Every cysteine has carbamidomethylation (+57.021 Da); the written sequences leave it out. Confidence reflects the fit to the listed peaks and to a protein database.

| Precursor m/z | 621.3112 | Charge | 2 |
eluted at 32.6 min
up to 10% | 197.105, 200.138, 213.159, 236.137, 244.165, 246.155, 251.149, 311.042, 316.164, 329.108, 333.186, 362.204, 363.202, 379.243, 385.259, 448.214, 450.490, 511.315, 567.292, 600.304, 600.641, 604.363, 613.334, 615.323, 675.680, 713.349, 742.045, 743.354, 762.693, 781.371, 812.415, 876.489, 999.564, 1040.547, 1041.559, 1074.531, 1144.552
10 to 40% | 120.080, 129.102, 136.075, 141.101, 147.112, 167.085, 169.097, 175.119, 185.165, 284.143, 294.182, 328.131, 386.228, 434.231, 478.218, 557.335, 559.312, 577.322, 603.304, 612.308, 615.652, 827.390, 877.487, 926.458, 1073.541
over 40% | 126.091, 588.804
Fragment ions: 147.11 is y(1) +K, 362.20 is y(3) +SQ, 713.35 is y(6) +YST, 827.39 is y(7) +N, 926.46 is y(8) +V, 1073.54 is y(9) +F, 1144.55 is y(10) +A, 169.10 is b(2) +PA, 316.16 is b(3) +F, 129.10 is y(1)-H2O, 141.10 is a(2), 612.31 is prec-H2O++, 120.08 is imm. F, 136.08 is imm. Y
Top candidate: PAFVNYSTSQK, 95%
Mods: none | Calculated mass: 1240.6088 Da | Mass error: -0.8 ppm | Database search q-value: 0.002 | Protein: Heterogeneous nuclear ribonucleoprotein L (HNRNPL, P14866) | Residues: 168-178 | Precursor neutral mass: 1240.608 Da | Cleavage: one end was not made by the enzyme | Residues whose order the peaks leave open: Y6-T8, S9-Q10

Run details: The biological source of the sample is Homo sapiens. Digestion protease: trypsin. Tandem mass spectra were obtained on Orbitrap Fusion Lumos by means of HCD fragmentation.